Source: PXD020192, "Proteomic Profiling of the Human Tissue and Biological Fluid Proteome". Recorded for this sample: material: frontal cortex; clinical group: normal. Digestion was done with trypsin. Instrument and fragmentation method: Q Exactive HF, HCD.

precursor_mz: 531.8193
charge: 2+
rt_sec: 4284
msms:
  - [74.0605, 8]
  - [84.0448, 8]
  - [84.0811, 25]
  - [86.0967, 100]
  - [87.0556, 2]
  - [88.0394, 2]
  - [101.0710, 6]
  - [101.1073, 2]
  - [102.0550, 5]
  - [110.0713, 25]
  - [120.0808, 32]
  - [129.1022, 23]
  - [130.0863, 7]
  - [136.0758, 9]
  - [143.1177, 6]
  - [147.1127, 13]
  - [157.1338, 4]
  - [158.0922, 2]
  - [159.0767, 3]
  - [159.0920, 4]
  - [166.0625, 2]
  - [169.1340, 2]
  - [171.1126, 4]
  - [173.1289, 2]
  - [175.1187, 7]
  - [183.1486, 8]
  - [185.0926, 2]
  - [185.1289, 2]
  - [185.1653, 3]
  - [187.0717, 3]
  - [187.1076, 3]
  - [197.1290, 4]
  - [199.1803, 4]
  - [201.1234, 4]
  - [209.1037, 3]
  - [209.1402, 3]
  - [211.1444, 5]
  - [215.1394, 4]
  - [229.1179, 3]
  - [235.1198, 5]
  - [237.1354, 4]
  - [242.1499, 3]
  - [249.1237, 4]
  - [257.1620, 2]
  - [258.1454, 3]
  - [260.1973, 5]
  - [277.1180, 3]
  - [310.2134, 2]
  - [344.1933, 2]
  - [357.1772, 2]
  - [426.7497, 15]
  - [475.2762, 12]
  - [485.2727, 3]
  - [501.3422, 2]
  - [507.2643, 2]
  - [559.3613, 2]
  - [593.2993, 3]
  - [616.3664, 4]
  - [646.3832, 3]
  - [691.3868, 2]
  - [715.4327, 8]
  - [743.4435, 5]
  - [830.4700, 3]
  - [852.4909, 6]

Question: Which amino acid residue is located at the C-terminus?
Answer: Lysine (K)

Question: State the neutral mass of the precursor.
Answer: By the relation M = (m/z − 1.00728) × 2, M is 1061.624 Da.

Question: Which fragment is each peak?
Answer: y1 +K = 147.1127, y2 +L = 260.1973, y4 +IQ = 501.3422, y5 +D = 616.3664, y6 +V = 715.4327, y7 +H = 852.4909, y7++ = 426.7497, y8++ +P = 475.2762, b2 +LP = 211.1444, y1-H2O = 129.1022, y1-NH3 = 130.0863, a2 = 183.1486, int. DI-CO = 201.1234, int. HV-CO = 209.1402, int. DI = 229.1179, int. PH = 235.1198, int. HV = 237.1354, int. IQ = 242.1499, int. DIQ = 357.1772, Imm-Q-NH3 = 84.0448, Imm-K-NH3 = 84.0811, Imm-L/I = 86.0967, Imm-D = 88.0394, Imm-Q = 101.0710, Imm-K = 101.1073, Imm-H = 110.0713

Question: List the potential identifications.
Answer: LPHVDIQLK 0.99

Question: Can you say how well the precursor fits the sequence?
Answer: Calculation gives m/z 531.8189, hence an error of +0.7 ppm.

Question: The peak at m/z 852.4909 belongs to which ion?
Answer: m/z 852.4909 corresponds to y7, i.e. the last 7 residues (HVDIQLK), charge 1+.

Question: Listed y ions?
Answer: y1, y2, y4, y5, y6, y7 and y8.

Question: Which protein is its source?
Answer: Isocitrate dehydrogenase [NADP], mitochondrial (IDH2, P48735), residues 72 to 80.